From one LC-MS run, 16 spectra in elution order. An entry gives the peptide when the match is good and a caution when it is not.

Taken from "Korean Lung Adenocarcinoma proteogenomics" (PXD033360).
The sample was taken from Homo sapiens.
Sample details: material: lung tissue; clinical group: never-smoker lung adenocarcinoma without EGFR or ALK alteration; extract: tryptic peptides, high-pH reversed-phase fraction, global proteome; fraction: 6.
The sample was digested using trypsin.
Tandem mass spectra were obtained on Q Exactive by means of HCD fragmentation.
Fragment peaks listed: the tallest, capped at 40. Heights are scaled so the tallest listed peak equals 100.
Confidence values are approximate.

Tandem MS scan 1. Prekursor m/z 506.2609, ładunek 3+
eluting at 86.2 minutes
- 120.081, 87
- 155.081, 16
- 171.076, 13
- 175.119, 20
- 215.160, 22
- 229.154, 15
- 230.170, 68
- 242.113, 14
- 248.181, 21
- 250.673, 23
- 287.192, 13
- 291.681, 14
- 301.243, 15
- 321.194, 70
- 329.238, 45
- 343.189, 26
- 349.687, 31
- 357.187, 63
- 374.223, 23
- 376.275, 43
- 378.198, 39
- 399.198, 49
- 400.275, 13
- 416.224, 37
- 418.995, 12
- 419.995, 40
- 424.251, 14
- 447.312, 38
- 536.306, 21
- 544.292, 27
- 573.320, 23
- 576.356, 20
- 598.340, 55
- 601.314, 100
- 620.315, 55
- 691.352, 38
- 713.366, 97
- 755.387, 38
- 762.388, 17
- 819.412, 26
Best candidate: [TMT6plex]-GSP[Oxidation]GGPGAAGFP[Oxidation]GAR (0.75)
Annotated peaks:
120.081  imm F
175.119  y1+
230.170  intact tag
242.113  int. P[Oxidation]GA
287.192  b1+
374.223  b2+
399.198  y4-NH3+
416.224  y4+
544.292  b4+
573.320  a5+
601.314  b5+
620.315  y6+
691.352  y7+
755.387  b7+
762.388  y8+
819.412  y9+

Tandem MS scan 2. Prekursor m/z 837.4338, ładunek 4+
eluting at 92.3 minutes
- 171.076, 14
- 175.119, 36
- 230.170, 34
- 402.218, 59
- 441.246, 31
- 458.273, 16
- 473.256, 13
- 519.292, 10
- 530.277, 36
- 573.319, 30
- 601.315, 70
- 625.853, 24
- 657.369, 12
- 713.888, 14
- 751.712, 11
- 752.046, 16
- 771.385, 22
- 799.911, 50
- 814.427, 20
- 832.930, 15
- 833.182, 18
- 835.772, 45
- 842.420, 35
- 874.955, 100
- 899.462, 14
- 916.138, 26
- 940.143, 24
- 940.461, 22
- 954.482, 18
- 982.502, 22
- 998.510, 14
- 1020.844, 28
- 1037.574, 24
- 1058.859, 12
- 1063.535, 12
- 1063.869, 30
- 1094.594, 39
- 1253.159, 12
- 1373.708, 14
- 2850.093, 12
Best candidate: [TMT6plex]-GDAGAP[Oxidation]GAP[Oxidation]GGK[TMT6plex]GDAGAP[Oxidation]GERGPP[Oxidation]GLAGAP[Oxidation]GLR (0.70)
Annotated peaks:
171.076  int. P[Oxidation]G
175.119  y1+
230.170  intact tag
402.218  b2+
441.246  y4-NH3+
458.273  y4+
473.256  b3+
519.292  y11++
530.277  b4+
573.319  a5+
601.315  b5+
625.853  y13++
657.369  y7+
713.888  b12++
751.712  b21+++
752.046  b21+++ iso1
771.385  b7+
799.911  b14++
814.427  a8+
832.930  precursor-H2O++++
833.182  precursor-NH3++++
835.772  y25+++
842.420  b8+
874.955  y19++
899.462  b17++
916.138  y28+++
940.143  b28+++
982.502  y31+++
1020.844  y32+++
1037.574  y11+
1094.594  y12+
1253.159  y25++
1373.708  y28++

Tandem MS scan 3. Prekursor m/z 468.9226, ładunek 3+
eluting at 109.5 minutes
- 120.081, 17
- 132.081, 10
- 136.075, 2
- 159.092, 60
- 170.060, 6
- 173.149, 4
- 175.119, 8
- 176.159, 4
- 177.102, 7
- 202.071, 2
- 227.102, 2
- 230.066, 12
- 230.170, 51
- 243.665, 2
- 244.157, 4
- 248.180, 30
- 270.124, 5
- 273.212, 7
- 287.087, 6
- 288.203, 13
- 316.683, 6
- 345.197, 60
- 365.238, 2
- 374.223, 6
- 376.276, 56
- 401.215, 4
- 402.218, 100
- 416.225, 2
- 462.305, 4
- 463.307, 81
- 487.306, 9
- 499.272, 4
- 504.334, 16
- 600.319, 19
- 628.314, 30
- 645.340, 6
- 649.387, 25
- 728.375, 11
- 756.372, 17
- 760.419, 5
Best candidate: [TMT6plex]-N[Deamidated]GPEQWSK[TMT6plex] (0.99)
Calculated monoisotopic mass: 1403.7451 Da
Precursor error: +0.6 ppm
Explained intensity: 74%
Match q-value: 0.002
Organism: Homo sapiens
Annotated peaks:
159.092  imm W
227.102  int. PE
230.170  intact tag
316.683  y3-NH3++
345.197  b1+
374.223  a2+
376.276  y1+
402.218  b2+
463.307  y2+
499.272  b3+
600.319  a4+
628.314  b4+
649.387  y3+
728.375  a5+
756.372  b5+
760.419  y4-NH3+

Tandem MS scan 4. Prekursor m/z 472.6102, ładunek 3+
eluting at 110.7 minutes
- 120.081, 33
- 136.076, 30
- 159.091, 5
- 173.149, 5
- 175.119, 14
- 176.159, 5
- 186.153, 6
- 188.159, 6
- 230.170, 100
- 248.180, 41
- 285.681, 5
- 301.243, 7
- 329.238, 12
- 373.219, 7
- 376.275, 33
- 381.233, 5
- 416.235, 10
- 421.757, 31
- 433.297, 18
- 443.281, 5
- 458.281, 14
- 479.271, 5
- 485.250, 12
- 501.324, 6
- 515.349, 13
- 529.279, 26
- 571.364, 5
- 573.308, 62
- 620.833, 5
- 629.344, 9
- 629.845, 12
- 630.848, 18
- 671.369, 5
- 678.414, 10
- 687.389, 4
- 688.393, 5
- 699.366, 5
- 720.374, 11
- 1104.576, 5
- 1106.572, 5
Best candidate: [TMT6plex]-VEDFYRK[TMT6plex] selected as M+1 (0.99)
Calculated monoisotopic mass: 1413.8022 Da
Explained intensity: 59%
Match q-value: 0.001
Organism: Homo sapiens
Annotated peaks:
120.081  imm F
136.076  imm Y
230.170  intact tag
301.243  a1+
329.238  b1+
376.275  y1+
421.757  y4++
458.281  b2+
479.271  y5++
515.349  y2-NH3+
573.308  b3+
678.414  y3-NH3+
720.374  b4+

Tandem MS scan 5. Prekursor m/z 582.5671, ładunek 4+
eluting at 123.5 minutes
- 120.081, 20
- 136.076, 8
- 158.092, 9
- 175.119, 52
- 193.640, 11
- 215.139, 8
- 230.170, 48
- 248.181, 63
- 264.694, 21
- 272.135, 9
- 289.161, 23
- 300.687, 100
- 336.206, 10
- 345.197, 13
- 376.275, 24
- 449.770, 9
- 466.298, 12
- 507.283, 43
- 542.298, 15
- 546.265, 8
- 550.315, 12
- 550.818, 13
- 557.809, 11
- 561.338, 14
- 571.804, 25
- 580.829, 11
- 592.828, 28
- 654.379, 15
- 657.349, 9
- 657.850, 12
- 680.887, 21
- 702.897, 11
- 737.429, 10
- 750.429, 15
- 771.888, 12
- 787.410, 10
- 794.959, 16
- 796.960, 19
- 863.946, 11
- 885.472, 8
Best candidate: [TMT6plex]-RVDALNDEIRQLQQENR selected as M+1 (0.99)
Calculated monoisotopic mass: 2325.2352 Da
Explained intensity: 56%
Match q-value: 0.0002
Organism: Homo sapiens
Annotated peaks:
158.092  y1-NH3+
175.119  y1+
193.640  b1++
230.170  intact tag
272.135  y2-NH3+
289.161  y2+
300.687  b3++
336.206  b4++
449.770  b6++
507.283  b7++
546.265  y4+
571.804  b8++
592.828  y9++
654.379  b4-NH3+
657.349  y10++
657.850  y10++ iso1
771.888  y12++
787.410  y6+
863.946  y14++

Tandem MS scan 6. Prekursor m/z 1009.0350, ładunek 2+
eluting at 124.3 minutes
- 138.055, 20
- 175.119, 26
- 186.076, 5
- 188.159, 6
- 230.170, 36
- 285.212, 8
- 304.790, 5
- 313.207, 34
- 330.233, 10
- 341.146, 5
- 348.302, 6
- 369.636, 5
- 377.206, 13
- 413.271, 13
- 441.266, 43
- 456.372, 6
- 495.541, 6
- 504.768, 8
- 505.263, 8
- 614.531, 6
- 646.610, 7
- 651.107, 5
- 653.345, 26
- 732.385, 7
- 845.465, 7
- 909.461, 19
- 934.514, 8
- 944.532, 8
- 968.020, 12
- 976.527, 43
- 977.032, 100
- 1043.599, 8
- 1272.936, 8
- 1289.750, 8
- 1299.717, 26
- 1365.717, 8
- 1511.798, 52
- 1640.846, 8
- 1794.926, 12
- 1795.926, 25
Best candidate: [TMT6plex]-M[Oxidation]QPDQQVVINC[Carbamidomethyl]AIVR selected as M+1 (0.99)
Calculated monoisotopic mass: 2015.0495 Da
Explained intensity: 64%
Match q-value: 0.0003
Organism: Homo sapiens
Annotated peaks:
175.119  y1+
230.170  intact tag
341.146  int. QPD
377.206  b1+
441.266  b2-CH4SO+
505.263  b2+
653.345  b4-CH4SO+
732.385  y6+
845.465  y7+
909.461  b6-CH4SO+
944.532  y8+
976.527  precursor-CH4SO++
977.032  precursor-CH4SO++ iso1
1043.599  y9+
1299.717  y11+
1511.798  y13+

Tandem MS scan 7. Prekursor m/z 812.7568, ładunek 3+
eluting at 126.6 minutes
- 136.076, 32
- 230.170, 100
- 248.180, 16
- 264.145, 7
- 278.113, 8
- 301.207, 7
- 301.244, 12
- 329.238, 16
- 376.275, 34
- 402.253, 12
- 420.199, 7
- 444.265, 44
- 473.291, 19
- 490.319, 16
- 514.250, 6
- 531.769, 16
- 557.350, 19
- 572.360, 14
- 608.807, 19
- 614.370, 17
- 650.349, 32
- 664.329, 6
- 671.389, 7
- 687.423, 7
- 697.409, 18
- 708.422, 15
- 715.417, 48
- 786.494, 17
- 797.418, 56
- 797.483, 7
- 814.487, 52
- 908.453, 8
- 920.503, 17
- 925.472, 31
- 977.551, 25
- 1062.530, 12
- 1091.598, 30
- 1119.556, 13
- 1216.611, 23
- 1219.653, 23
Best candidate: [TMT6plex]-VDLGTVYNQPGHQFC[Carbamidomethyl]NK[TMT6plex] selected as M+1 (0.99)
Calculated monoisotopic mass: 2434.2469 Da
Explained intensity: 88%
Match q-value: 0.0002
Organism: Homo sapiens
Annotated peaks:
136.076  imm Y
230.170  intact tag
278.113  int. YN
301.244  a1+
329.238  b1+
376.275  y1+
420.199  int. QPGH
444.265  b2+
473.291  y2-NH3+
490.319  y2+
531.769  y6++
557.350  b3+
608.807  y8++
614.370  b4+
650.349  y3+
664.329  y9-NH3++
687.423  a5+
697.409  b5-H2O+
715.417  b5+
786.494  a6+
797.418  y4+
814.487  b6+
908.453  y5-NH3+
925.472  y5+
977.551  b7+
1062.530  y6+
1091.598  b8+
1119.556  y7+
1216.611  y8+
1219.653  b9+

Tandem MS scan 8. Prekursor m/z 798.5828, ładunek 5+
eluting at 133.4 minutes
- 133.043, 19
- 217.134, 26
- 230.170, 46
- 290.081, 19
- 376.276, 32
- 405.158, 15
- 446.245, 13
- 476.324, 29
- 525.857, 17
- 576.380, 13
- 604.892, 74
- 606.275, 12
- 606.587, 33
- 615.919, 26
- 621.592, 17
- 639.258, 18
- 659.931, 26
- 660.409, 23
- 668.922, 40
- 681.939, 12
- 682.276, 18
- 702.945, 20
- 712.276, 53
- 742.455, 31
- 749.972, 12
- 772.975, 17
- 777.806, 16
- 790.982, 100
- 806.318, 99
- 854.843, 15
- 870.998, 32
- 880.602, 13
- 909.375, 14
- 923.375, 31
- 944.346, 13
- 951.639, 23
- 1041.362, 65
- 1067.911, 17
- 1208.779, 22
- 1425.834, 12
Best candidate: [TMT6plex]-SEC[Carbamidomethyl]C[Carbamidomethyl]C[Carbamidomethyl]DGGRGWGPHC[Carbamidomethyl]EIC[Carbamidomethyl]PFQGTVAFK[TMT6plex]K[TMT6plex] selected as M+1 (0.99)
Calculated monoisotopic mass: 3986.8715 Da
Explained intensity: 80%
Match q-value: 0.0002
Organism: Homo sapiens
Annotated peaks:
133.043  imm C(cam)
230.170  intact tag
290.081  int. EC[Carbamidomethyl]
376.276  y1+
405.158  int. C[Carbamidomethyl]PF
446.245  b2+
476.324  y4++
525.857  y5++
576.380  y6++
604.892  y7++
606.275  b3+
615.919  b14+++
660.409  y8-NH3++
668.922  y8++
712.276  b16+++
742.455  y9++
749.972  b17+++
777.806  b11++
790.982  y10++
806.318  b12++
854.843  b13++
870.998  y11++
880.602  y3+
923.375  b14++
951.639  y4+
1041.362  b6+
1067.911  b16++
1208.779  y7+

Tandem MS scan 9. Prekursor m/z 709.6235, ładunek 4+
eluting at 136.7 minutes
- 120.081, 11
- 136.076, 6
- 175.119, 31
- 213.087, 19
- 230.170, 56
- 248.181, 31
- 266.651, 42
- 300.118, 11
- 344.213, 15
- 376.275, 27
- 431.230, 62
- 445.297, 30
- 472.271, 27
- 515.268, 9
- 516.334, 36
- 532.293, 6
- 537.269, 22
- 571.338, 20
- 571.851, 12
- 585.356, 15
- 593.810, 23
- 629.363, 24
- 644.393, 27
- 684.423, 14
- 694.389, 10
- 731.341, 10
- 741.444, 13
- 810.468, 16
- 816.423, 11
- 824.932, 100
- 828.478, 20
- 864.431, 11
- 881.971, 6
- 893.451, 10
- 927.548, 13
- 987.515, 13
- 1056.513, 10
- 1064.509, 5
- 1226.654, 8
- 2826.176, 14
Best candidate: [TMT6plex]-NQLAEK[TMT6plex]DEFDIPDLTDNSRR selected as M+1 (0.99)
Calculated monoisotopic mass: 2833.4612 Da
Explained intensity: 61%
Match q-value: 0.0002
Organism: Homo sapiens
Annotated peaks:
120.081  imm F
175.119  y1+
213.087  int. PD
230.170  intact tag
266.651  y4++
344.213  b1+
431.230  y7++
472.271  b2+
515.268  y4-NH3+
532.293  y4+
537.269  y9++
571.851  b6++
585.356  b3+
593.810  y10++
629.363  b7++
731.341  y6-NH3+
816.423  b10-NH3++
824.932  b10++
987.515  b13++
1056.513  y9-NH3+

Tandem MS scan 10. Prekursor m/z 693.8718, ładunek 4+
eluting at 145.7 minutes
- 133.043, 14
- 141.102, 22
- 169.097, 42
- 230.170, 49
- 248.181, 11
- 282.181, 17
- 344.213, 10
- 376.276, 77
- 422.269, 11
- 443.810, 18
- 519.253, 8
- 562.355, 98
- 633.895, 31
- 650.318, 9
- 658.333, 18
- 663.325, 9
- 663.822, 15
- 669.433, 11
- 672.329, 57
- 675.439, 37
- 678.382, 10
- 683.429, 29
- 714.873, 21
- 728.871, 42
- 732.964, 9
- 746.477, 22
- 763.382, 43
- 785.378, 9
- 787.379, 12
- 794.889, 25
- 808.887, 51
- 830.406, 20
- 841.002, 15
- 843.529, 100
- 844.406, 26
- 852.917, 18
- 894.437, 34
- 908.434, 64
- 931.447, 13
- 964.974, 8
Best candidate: [TMT6plex]-NQGEEQRGGGTLC[Carbamidomethyl]AQLPALWK[TMT6plex] selected as M+1 (0.99)
Calculated monoisotopic mass: 2770.4590 Da
Explained intensity: 71%
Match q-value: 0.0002
Organism: Homo sapiens
Annotated peaks:
133.043  imm C(cam)
141.102  int. PA-CO
169.097  int. PA
230.170  intact tag
282.181  int. LPA
344.213  b1+
376.276  y1+
422.269  y5++
562.355  y2+
658.333  b4+
663.325  b11-H2O++
663.822  b11-NH3++
672.329  b11++
675.439  y3+
728.871  b12++
746.477  y4+
787.379  b5+
808.887  b13++
843.529  y5+
844.406  b14++
908.434  b15++
964.974  b16++

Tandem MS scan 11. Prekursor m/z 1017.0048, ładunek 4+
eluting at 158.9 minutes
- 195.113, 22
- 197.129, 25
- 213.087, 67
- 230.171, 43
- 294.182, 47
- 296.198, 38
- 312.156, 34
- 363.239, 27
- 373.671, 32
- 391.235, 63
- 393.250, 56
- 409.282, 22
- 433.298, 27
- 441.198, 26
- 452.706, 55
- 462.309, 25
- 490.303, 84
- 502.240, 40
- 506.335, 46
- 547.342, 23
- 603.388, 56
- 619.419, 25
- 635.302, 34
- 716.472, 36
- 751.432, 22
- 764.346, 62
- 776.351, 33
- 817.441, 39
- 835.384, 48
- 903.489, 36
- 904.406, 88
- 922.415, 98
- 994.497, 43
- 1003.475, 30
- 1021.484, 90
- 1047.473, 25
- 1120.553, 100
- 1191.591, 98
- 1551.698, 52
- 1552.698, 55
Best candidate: [TMT6plex]-C[Carbamidomethyl]SGTEASVVAPPPVVLLPDVETPSEEDC[Carbamidomethyl]M[Oxidation]FGNGK[TMT6plex] selected as M+2 (0.65)
Annotated peaks:
230.171  intact tag
294.182  int. PPV
296.198  int. PVV
312.156  int. PDV
391.235  int. PPPV
393.250  int. PPVV
409.282  int. PVVL
433.298  y2+
441.198  int. PDVE
490.303  int. PPPVV
506.335  int. PPVVL
547.342  y3+
603.388  int. PPPVVL
619.419  int. PPVVLL
635.302  b4+
751.432  y5+
764.346  b5+
835.384  b6+
904.406  b7-H2O+
922.415  b7+
994.497  y7-CH4SO+
1003.475  b8-H2O+
1021.484  b8+
1120.553  b9+
1191.591  b10+
1551.698  y12-CH4SO+
1552.698  y12-CH4SO+ iso1

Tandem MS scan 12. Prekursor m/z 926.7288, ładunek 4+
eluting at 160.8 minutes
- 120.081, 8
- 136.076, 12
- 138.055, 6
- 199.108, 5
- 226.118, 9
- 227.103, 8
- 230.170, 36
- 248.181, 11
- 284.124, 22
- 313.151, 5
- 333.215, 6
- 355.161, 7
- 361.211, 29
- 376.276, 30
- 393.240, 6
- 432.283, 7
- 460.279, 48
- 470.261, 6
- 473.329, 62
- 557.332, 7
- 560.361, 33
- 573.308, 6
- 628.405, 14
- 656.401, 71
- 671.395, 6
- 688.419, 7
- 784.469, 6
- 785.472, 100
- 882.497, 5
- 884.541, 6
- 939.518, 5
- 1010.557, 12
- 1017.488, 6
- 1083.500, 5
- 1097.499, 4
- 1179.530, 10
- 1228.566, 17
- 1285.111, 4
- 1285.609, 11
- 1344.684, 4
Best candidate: [TMT6plex]-MVPVPEGAYGNFFEEHC[Carbamidomethyl]YVILHVPQSPK[TMT6plex] selected as M+1 (0.99)
Calculated monoisotopic mass: 3701.8780 Da
Explained intensity: 93%
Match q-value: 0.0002
Organism: Homo sapiens
Annotated peaks:
120.081  imm F
136.076  imm Y
199.108  int. PE-CO
226.118  int. PQ
227.103  int. PE
230.170  intact tag
284.124  int. PEG
313.151  int. PQS
333.215  a1+
355.161  int. PEGA
361.211  b1+
376.276  y1+
393.240  y5++
432.283  a2+
460.279  b2+
473.329  y2+
557.332  b3+
560.361  y3+
628.405  a4+
656.401  b4+
671.395  y4-NH3+
688.419  y4+
785.472  y5+
882.497  b6+
884.541  y6+
939.518  b7+
1010.557  b8+
1017.488  b16++
1097.499  b17++
1228.566  b19++
1285.111  b20++
1285.609  b20++ iso1
1344.684  b11+

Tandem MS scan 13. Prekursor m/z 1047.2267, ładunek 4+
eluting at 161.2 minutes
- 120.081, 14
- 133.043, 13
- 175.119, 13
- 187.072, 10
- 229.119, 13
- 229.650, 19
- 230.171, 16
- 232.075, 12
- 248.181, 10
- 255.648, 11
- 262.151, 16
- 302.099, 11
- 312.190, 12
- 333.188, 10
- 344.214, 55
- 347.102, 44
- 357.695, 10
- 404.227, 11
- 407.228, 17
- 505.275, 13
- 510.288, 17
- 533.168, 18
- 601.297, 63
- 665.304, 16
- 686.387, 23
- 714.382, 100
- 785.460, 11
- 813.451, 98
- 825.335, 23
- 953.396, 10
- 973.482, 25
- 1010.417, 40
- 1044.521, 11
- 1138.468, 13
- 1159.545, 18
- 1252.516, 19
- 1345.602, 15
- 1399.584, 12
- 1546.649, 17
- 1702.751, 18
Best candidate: [TMT6plex]-NPC[Carbamidomethyl]IVC[Carbamidomethyl]ADADLDLAVEC[Carbamidomethyl]AHQGVFFNQGQC[Carbamidomethyl]C[Carbamidomethyl]TAASR selected as M+2 (0.98)
Calculated monoisotopic mass: 4182.8641 Da
Explained intensity: 87%
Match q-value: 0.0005
Organism: Homo sapiens
Annotated peaks:
120.081  imm F
133.043  imm C(cam)
175.119  y1+
187.072  int. AD
229.119  int. DL
230.171  intact tag
232.075  int. C[Carbamidomethyl]A
262.151  y2+
302.099  int. DAD
333.188  y3+
344.214  b1+
347.102  int. C[Carbamidomethyl]AD
404.227  y4+
505.275  y5+
601.297  b3+
665.304  y6+
686.387  a4+
714.382  b4+
785.460  a5+
813.451  b5+
825.335  y7+
953.396  y8+
973.482  b6+
1010.417  y9+
1044.521  b7+
1138.468  y10+
1159.545  b8+
1252.516  y11+
1345.602  b10+
1399.584  y12+
1546.649  y13+
1702.751  y15+

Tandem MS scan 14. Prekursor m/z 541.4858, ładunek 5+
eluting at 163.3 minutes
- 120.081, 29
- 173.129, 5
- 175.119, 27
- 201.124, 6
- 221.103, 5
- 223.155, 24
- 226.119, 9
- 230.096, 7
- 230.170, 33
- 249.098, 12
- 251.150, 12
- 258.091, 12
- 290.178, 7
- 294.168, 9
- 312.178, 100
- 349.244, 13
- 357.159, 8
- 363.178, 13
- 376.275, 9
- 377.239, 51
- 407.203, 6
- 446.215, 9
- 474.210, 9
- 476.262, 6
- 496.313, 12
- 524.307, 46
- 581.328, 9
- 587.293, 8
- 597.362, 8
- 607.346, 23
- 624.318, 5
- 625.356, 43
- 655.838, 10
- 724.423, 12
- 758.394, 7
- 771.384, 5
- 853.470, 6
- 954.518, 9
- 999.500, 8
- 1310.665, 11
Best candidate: [TMT6plex]-FFTVEPQHIPC[Carbamidomethyl]VLM[Oxidation]AFLDHR selected as M+1 (0.75)
Annotated peaks:
120.081  imm F
173.129  int. TV-CO
175.119  y1+
201.124  int. TV
223.155  int. HI-CO
226.119  int. PQ
230.096  int. PC[Carbamidomethyl]-CO
230.170  intact tag
251.150  int. HI
258.091  int. PC[Carbamidomethyl]
294.168  y2-H2O+
312.178  y2+
349.244  a1+
357.159  int. PC[Carbamidomethyl]V
363.178  int. PQH
377.239  b1+
476.262  int. PQHI
496.313  a2+
524.307  b2+
597.362  a3+
607.346  b3-H2O+
625.356  b3+
724.423  b4+
758.394  y6+
853.470  b5+
954.518  y8-CH4SO+
1310.665  y11-CH4SO+

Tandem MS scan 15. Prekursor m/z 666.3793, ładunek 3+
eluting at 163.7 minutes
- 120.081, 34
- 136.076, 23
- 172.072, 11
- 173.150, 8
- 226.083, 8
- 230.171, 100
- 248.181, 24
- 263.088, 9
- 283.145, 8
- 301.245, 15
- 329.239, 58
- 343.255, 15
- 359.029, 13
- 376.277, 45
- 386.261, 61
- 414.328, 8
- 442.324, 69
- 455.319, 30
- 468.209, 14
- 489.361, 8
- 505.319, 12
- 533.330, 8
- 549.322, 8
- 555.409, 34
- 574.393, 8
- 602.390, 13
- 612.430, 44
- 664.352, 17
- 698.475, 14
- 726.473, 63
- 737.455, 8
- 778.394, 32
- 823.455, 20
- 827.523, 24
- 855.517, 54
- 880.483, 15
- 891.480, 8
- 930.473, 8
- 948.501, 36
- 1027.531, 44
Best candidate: [TMT6plex]-VILGNELPK[TMT6plex]FYDE selected as M+2 (0.99)
Calculated monoisotopic mass: 1994.1130 Da
Explained intensity: 65%
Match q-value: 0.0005
Organism: Homo sapiens
Annotated peaks:
120.081  imm F
136.076  imm Y
172.072  int. GN
230.171  intact tag
263.088  y2+
301.245  a1+
329.239  b1+
414.328  a2+
442.324  b2+
455.319  int. PK[TMT6plex]
555.409  b3+
602.390  int. PK[TMT6plex]F
612.430  b4+
698.475  a5+
726.473  b5+
827.523  a6+
855.517  b6+
880.483  int. PK[TMT6plex]FYD
930.473  y5+
1027.531  y6+

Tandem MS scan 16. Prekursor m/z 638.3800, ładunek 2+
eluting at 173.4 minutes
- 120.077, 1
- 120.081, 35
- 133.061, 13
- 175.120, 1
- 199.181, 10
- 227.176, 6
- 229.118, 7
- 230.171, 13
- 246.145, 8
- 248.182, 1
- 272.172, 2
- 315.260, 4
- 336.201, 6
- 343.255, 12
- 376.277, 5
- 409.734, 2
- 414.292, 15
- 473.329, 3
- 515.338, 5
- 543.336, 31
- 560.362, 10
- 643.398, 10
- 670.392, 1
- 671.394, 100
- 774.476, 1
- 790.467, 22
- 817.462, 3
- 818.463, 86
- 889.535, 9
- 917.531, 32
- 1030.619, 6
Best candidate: [TMT6plex]-LAEQFVLLN (0.99)
Calculated monoisotopic mass: 1274.7437 Da
Precursor error: +1.3 ppm
Explained intensity: 92%
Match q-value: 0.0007
Organism: Homo sapiens
Annotated peaks:
120.081  imm F
133.061  y1+
199.181  int. LL-CO
227.176  int. LL
229.118  y2-NH3+
230.171  intact tag
246.145  y2+
315.260  a1+
343.255  b1+
414.292  b2+
515.338  a3+
543.336  b3+
643.398  a4+
671.394  b4+
790.467  a5+
818.463  b5+
889.535  a6+
917.531  b6+
1030.619  b7+